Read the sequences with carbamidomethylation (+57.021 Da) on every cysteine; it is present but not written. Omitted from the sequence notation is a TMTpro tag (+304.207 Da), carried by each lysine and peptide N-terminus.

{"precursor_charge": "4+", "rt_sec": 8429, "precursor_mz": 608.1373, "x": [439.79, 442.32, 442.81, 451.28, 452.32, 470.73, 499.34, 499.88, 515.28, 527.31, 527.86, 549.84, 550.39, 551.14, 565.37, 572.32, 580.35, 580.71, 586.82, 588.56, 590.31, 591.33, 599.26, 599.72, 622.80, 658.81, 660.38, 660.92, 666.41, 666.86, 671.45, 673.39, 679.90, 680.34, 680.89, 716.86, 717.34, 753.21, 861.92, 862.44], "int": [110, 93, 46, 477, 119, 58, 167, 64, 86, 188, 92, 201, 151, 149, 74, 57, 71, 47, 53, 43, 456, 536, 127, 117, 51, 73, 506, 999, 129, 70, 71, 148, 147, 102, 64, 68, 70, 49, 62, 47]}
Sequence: AAILPTSIFLTNKK
Confidence: 0.90
Calculated mass: 2428.5239 Da
Precursor mass error: -1.6 ppm
Intensity explained: 24%
Protein: Protein arginine N-methyltransferase 5 (PRMT5, O14744)
Labelled peaks: y2++ 442.32 | y1 451.28 | y1 M+1 452.32 | y3++ 499.34 | b8-H2O++ 527.31 | y4++ 549.84 | b10++ 666.41 | b4 673.39

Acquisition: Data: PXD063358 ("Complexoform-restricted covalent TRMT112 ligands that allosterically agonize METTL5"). The sample was taken from Homo sapiens. Experimental condition: strain: Ramos; material: cells; extract: streptavidin enrichment of probe-labelled proteins (protein-directed ABPP); method: TMT multiplex, MS3, Orbitrap; multiplexed conditions: DMSO or competitors FWG-1A, FWG-1B, FWG-2A, FWG-2B (50 µM, 3 h) followed by alkyne probes FWG-3A, FWG-3B, FWG-4A, FWG-4B (10 µM, 1 h); fraction: 03. Peptides were generated by digestion with trypsin. Ion dissociation was performed by CID. Fragment m/z values are accurate only to about 0.5.